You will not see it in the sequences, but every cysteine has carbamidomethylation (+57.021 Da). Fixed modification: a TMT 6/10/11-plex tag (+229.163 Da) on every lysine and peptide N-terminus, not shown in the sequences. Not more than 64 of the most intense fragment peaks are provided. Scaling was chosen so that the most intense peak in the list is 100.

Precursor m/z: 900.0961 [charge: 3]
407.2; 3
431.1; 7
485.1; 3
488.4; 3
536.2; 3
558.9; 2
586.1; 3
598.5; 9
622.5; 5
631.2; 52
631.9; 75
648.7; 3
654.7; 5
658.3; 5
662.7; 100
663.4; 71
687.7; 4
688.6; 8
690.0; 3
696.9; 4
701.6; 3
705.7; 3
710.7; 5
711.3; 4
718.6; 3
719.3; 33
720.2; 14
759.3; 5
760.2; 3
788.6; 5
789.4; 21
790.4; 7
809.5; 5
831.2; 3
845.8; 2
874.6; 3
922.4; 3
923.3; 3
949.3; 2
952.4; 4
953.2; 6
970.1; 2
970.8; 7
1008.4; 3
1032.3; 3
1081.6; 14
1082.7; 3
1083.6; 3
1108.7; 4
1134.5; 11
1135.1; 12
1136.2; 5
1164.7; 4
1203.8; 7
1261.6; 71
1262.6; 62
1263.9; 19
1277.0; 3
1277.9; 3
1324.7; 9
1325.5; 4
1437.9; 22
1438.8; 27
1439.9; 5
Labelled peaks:
ion	m/z
y5	658.3
y7 +YT	922.4
y10 +GGQ	1164.7
y11 +P	1261.6
y11++	631.2
y14++ +NEI	809.5
b3 +SGN	488.4
b6 +SDV	789.4
b7 +Y	952.4
b8 +E	1081.6
b9++ +N	598.5
b10 +E	1324.7
b11 +I	1437.9
b11++	719.3
b19++	1134.5
b6 iso1	790.4
b8 iso1	1082.7
y11 iso1	1262.6
b10 iso1	1325.5
Leading candidate: SGNSDVYENEIPGGQYTNLHFQ
Estimated confidence: high, 99%
Molecular formula: C115[13C]4H173N30[15N]O41 | Theoretical neutral mass: 2697.2510 Da | Precursor error: +5.7 ppm | Matched intensity: 42% | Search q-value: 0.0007 | Protein match: Pyruvate carboxylase, mitochondrial (PC, P11498) | Taxon: Homo sapiens | Neutral mass: 2697.266 Da | Termini: one end was not made by the enzyme | Residues whose order the peaks leave open: S1-N3, S4-V6, G13-Q15, Y16-T17, N18-L19, H20-Q22

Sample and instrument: Species of origin: Homo sapiens. Enzyme: trypsin. Fragmentation was done with CID. Fragment masses are of low resolution, good to about 0.5 m/z.